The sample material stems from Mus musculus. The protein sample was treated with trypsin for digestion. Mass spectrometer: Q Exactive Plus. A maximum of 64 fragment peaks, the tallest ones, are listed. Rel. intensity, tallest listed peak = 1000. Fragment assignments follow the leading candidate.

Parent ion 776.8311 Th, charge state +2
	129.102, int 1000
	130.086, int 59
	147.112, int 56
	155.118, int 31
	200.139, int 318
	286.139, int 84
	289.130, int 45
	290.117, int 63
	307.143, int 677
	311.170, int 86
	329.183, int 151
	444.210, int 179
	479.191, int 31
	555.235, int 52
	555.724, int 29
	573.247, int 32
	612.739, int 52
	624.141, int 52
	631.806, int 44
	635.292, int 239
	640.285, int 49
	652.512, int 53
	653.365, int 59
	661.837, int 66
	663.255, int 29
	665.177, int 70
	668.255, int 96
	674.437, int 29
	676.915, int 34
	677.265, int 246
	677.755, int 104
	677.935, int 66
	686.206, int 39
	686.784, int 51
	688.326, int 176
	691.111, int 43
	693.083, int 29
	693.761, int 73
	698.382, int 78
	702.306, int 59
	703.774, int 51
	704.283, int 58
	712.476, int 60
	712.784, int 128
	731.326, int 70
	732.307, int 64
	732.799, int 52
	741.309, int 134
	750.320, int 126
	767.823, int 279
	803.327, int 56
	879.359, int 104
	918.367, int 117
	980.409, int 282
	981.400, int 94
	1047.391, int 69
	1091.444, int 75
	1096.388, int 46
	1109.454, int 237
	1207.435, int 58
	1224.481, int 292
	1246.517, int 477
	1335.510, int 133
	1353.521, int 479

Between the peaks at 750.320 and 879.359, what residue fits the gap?
Difference 129.039, in line with glutamate (E) (residue mass 129.043).

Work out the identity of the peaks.
147.112  y1+
307.143  y2+
479.191  y4+
635.292  y5+
750.320  y6+
879.359  y7+
980.409  y8+
1109.454  y9+
555.235  y9++
1224.481  y10+
612.739  y10++
1353.521  y11+
677.265  y11++
741.309  y12++
200.139  b2+
329.183  b3+
444.210  b4+
573.247  b5+
918.367  b8+
1246.517  b11+
703.774  b12++
129.102  y1-H2O+
130.086  y1-NH3+
289.130  y2-H2O+
290.117  y2-NH3+
732.307  y6-H2O+
1091.444  y9-H2O+
1335.510  y11-H2O+
668.255  y11-H2O++
732.799  y12-NH3++
311.170  b3-H2O+
767.823  p-H2O++

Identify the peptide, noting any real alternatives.
- AKEDETEDRGDC(cam)K - 0.99